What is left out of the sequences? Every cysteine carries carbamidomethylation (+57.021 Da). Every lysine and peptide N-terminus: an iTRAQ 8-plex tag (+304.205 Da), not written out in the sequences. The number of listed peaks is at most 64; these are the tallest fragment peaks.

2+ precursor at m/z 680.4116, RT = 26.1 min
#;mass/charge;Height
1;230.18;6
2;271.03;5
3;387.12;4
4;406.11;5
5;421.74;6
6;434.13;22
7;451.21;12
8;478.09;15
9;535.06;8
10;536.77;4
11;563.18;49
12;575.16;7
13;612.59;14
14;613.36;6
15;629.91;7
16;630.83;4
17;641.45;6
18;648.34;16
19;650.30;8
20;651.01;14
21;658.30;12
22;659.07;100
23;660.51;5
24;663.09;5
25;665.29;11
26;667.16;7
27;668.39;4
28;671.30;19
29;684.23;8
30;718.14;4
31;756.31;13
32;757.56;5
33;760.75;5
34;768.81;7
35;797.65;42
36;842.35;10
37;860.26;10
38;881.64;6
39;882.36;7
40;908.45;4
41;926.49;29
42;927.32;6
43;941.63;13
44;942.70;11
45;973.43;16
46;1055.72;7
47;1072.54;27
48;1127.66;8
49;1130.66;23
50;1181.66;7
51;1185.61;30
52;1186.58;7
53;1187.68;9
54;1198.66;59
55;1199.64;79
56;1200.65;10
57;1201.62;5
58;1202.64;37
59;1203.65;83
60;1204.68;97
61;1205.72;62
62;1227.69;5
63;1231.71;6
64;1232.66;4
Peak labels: y3 +VLR at 387.12 | y6 +PSL at 684.23 | y7 +L at 797.65 | y8 +E at 926.49 | b1 +E at 434.13 | b2 +E at 563.18 | b5 +LPS at 860.26 | b6 +L at 973.43 | b7 +V at 1072.54 | b8 +L at 1185.61 | y2-17 at 271.03 | y8-18 at 908.45 | b3-18 at 658.30 | b5-18 at 842.35 | a1 at 406.11 | a3 at 648.34 | p-18^2 at 671.30 | y8+i at 927.32 | b8+i at 1186.58
First choice: EELPSLVLR
How sure: 0.99
Other contenders: none found
Modified residues: only the fixed ones
Calculated monoisotopic mass: 1358.8076 Da
Mass error: +0.8 ppm
Share of listed intensity explained: 28%
Cleavages seen: 7 of 8
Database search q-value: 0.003
Observed mass: 1358.809 Da
Residues the ladder does not order: P4-S5

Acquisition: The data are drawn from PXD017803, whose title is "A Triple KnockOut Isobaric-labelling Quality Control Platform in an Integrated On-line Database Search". Derived from Saccharomyces cerevisiae. The study presents a quality control platform for isobaric-tag (TMTpro) quantification built on a Triple Knock-Out yeast digest standard, in which knockout channels reveal ratio compression from ion interference. Labelled standard digests are acquired with different acquisition methods to compare interference and instrument performance. For digestion, trypsin was used. How were the ions fragmented? By CID. MS2 resolution: low (0.5 m/z tolerance).